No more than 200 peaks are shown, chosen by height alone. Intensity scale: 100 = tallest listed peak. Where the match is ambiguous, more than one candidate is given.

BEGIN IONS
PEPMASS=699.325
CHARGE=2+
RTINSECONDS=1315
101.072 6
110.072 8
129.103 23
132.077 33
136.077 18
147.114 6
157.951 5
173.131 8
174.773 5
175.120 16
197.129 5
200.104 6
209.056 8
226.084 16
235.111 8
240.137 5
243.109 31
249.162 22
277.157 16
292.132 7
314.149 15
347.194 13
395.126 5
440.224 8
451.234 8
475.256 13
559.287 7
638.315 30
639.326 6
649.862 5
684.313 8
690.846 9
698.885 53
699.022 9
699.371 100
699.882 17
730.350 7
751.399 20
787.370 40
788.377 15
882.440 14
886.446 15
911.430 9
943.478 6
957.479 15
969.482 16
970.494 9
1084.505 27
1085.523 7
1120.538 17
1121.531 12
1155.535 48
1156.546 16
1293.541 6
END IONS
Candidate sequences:
- NQADSMIYQAEK	confident
Chemical formula: C58H92N16O22S
Share of listed intensity explained: 42%
Observed mass: 1396.635 Da
Residues whose order the peaks leave open: N1-Q2, A10-E11
Labelled peaks:
y(1): 147.114
y(3): 347.194
y(4): 475.256
y(5): 638.315
y(6): 751.399
y(7): 882.440
y(8): 969.482
y(9): 1084.505
y(10): 1155.535
b(2): 243.109
b(3): 314.149
y(1)-H2O: 129.103
b(2)-NH3: 226.084
int. QA: 200.104
int. IY-CO: 249.162
int. IY: 277.157
int. YQ: 292.132
immonium Q: 101.072
immonium Y: 136.077
y(10) isotope: 1156.546

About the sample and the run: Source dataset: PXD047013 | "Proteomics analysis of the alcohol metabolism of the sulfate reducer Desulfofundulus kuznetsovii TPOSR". Biological source: Desulfofundulus sp. TPOSR. Recorded for this sample: strain: TPOSR (DSM 110707); genome: GCF_011393055.1; material: cells; treatment: lactate (20 mM) as electron donor; time: mid-exponential phase. Digestion of the proteins employed trypsin. Fragment spectra were generated by HCD and measured on Orbitrap Exploris 480.